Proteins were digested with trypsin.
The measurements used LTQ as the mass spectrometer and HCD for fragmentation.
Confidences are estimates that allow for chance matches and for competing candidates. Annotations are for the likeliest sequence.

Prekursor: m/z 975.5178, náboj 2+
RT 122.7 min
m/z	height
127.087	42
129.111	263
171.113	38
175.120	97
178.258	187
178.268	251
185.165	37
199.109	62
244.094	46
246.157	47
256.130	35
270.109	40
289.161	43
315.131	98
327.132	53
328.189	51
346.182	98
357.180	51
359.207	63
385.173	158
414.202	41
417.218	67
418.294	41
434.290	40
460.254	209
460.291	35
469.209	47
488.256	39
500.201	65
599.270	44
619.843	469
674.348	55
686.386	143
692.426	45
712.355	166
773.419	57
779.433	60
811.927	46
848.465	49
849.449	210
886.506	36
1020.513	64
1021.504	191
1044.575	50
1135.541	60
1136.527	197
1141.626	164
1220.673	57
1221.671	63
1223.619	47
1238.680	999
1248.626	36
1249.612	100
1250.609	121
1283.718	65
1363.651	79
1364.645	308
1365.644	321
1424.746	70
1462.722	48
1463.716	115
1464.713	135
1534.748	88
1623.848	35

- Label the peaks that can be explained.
  y1 +R = 175.120; y3 +PS = 359.207; y4 +T = 460.254; y6 +VD = 674.348; y7 +V = 773.419; y8 +I = 886.506; y10 +GT = 1044.575; y11 +P = 1141.626; y12 +P = 1238.680; y12(2+) = 619.843; y14 +GQ[+0.9840] = 1424.746; y16(2+) +PT = 811.927; b3 +VLD = 328.189; b7 = 712.355; y12-18 = 1220.673; a2 = 185.165; internal-PTG = 256.130; internal-PTGQ[+0.9840] = 385.173; y12-18 iso1 = 1221.671

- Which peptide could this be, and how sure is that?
  * VLDPTGQ[+0.9840]PPGTIVVDTPSR | high

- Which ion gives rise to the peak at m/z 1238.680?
  The signal at m/z 1238.680 corresponds to y12, namely the last 12 residues (PPGTIVVDTPSR), charge 1+.

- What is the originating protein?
  Hypothetical conserved protein (RHE_CH01168, Q2KB13), residues 95 to 113.

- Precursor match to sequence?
  The mass error is +5.4 ppm, as the calculated m/z is 975.5126.

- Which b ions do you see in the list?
  b3 and b7.